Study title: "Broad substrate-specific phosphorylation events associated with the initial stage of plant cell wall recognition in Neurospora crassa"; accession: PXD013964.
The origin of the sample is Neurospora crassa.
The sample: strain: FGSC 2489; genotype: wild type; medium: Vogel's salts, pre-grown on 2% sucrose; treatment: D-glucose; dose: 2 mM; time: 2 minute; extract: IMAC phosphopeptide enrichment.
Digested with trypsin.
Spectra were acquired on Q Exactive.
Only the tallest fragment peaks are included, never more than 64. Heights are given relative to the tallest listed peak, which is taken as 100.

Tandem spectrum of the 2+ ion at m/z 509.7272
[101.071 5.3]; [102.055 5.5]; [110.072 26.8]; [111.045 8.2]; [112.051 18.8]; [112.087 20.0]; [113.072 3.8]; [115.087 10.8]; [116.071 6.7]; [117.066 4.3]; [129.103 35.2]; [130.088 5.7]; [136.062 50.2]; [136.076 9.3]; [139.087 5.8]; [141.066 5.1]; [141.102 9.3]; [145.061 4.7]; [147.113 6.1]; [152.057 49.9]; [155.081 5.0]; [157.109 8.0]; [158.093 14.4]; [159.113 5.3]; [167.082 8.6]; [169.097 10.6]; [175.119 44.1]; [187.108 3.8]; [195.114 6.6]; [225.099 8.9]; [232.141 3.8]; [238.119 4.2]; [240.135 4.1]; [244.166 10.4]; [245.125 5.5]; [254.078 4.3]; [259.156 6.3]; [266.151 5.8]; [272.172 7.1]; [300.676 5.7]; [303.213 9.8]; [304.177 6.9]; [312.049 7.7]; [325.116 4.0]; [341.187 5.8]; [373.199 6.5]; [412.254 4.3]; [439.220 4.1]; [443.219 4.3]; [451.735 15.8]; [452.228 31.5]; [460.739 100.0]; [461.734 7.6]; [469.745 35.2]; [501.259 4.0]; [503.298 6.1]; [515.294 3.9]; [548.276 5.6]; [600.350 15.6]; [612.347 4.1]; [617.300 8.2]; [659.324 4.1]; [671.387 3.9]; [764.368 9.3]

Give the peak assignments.
mz,ion
175.119,y(1) +R
548.276,y(5)
304.177,b(2) +RF
157.109,y(1)-H2O
158.093,y(1)-NH3
245.125,y(2)-NH3
617.300,y(6)-H3PO4
764.368,y(7)-H3PO4
373.199,b(3)-H3PO4
501.259,b(4)-H3PO4
659.324,b(6)-H3PO4
460.739,precursor-H3PO4++
101.071,immonium Q
112.087,immonium R-NH3

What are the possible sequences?
RFS(+79.97)QASSR, 98%

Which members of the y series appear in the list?
y1 and y5.